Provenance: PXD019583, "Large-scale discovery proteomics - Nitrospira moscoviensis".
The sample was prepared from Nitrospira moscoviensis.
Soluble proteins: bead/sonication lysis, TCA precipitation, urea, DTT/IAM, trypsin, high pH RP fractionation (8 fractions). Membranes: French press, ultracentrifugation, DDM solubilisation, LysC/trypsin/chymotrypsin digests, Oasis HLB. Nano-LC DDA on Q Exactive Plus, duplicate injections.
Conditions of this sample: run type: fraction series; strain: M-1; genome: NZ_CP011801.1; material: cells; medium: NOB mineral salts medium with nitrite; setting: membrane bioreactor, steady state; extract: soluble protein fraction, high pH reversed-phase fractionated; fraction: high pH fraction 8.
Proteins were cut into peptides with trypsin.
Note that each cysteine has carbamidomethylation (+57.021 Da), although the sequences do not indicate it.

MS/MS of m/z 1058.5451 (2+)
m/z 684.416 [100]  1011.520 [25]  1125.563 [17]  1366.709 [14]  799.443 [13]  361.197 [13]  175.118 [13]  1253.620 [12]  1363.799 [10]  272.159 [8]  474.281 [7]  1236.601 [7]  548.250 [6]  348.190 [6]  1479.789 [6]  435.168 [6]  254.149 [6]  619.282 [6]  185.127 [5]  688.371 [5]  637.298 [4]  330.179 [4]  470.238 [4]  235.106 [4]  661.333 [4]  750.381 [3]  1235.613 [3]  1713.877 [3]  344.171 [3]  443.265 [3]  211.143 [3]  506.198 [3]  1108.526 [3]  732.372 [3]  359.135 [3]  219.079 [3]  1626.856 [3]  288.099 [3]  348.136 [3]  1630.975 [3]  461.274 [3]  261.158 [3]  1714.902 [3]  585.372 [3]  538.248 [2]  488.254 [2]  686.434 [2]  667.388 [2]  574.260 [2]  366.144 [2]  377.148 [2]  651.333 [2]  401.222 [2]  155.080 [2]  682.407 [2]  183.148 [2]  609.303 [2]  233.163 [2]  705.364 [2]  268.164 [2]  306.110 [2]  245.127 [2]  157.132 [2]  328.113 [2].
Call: IASMSFLLQNPDDPIIWR
ID confidence: 99%
Other candidates: nothing close
Modified residues: none; Chemical formula: C97H150N24O27S; Calculated monoisotopic mass: 2115.0823 Da; Intensity explained: 82%; Bonds covered: 14 of 17; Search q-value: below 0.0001; Observed mass: 2115.076 Da
Peak annotations:
m/z 684.416 [100] [y5+]  1011.520 [25] [y8+]  1125.563 [17] [y9+]  1366.709 [14] [y11+]  799.443 [13] [y6+]  361.197 [13] [y2+]  175.118 [13] [y1+]  1253.620 [12] [y10+]  1363.799 [10] [n/a]  272.159 [8] [b3+]  474.281 [7] [y3+]  1236.601 [7] [y10-NH3+]  548.250 [6] [n/a]  348.190 [6] [int. SFL]  1479.789 [6] [y12+]  435.168 [6] [n/a]  254.149 [6] [b3-H2O+]  619.282 [6] [b6-H2O+]  185.127 [5] [b2+]  688.371 [5] [n/a]  637.298 [4] [b6+]  330.179 [4] [int. SFL-H2O]  470.238 [4] [n/a]  235.106 [4] [int. SF]  661.333 [4] [n/a]  750.381 [3] [b7+]  1235.613 [3] [y10-H2O+]  1713.877 [3] [y14+]  344.171 [3] [y2-NH3+]  443.265 [3] [n/a]  211.143 [3] [int. PI]  506.198 [3] [n/a]  1108.526 [3] [y9-NH3+]  732.372 [3] [b7-H2O+]  359.135 [3] [n/a]  219.079 [3] [int. SM]  1626.856 [3] [y13+]  288.099 [3] [int. SMS-H2O]  348.136 [3] [int. MSF-H2O]  1630.975 [3] [n/a]  461.274 [3] [int. SFLL]  261.158 [3] [int. FL]  1714.902 [3] [n/a]  585.372 [3] [n/a]  538.248 [2] [int. PDDPI]  488.254 [2] [n/a]  686.434 [2] [n/a]  667.388 [2] [y5-NH3+]  574.260 [2] [n/a]  366.144 [2] [int. MSF]  377.148 [2] [int. ASMS]  651.333 [2] [int. PDDPII]  401.222 [2] [n/a]  155.080 [2] [n/a]  682.407 [2] [n/a]  183.148 [2] [int. PI-CO]  609.303 [2] [a6+]  233.163 [2] [int. FL-CO]  705.364 [2] [n/a]  268.164 [2] [n/a]  306.110 [2] [int. SMS]  245.127 [2] [n/a]  157.132 [2] [a2+]  328.113 [2] [int. PDD].